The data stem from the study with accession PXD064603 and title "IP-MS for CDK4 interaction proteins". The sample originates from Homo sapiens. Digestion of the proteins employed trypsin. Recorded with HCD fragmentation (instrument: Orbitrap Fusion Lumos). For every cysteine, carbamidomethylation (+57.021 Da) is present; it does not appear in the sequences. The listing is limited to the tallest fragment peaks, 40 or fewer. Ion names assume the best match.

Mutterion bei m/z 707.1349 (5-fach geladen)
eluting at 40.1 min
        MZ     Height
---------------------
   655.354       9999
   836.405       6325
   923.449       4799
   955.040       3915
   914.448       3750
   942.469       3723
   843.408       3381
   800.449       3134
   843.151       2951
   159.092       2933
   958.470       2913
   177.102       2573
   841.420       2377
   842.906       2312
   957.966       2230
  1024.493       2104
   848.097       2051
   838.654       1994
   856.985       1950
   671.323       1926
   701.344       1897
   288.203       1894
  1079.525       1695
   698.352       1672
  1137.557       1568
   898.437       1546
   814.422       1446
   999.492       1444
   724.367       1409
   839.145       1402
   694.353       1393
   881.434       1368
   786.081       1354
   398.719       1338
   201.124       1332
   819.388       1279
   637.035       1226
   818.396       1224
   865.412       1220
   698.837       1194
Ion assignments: -
Plausible peptides: unassigned
Neutral mass: 3530.638 Da